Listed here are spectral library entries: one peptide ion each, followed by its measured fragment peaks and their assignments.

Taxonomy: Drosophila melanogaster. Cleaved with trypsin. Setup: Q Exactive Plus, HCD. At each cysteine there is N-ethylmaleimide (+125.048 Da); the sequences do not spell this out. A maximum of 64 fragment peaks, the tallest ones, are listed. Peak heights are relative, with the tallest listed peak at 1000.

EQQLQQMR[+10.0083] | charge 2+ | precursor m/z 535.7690
84.045|434 <imm E-H2O>
84.081|301
86.097|1000 <imm L/I>
90.095|482
101.072|439 <imm Q>
102.056|289 <a1>
105.066|170
110.072|231
120.081|93
126.055|240
129.066|280
129.103|536
130.087|184
136.076|94
137.117|294
144.066|91
147.077|105
147.113|508
155.127|210
157.134|99
167.056|185
171.113|148
175.119|92
180.102|117
181.061|93
181.097|100
185.128|351 <y1>
197.129|104
212.103|141
216.098|352
218.150|179
226.083|121
239.095|138
240.098|630 <b2-H2O>
257.125|107
258.109|127 <b2>
258.145|114
274.188|135
299.062|883
316.168|199 <y2>
351.130|169
359.029|103
368.157|572 <b3-H2O>
398.213|112
415.037|217
444.227|379 <y3>
461.722|163
471.243|191 <y7²⁺>
478.145|89
494.236|116
499.163|94
503.242|490
528.299|136
555.258|109 <y4-NH3>
572.286|566 <y4>
587.316|253
646.329|136
658.352|97
685.370|421 <y5>
695.863|87
813.428|375 <y6>
817.358|135
958.462|92
995.376|111
Estimated confidence: 0.99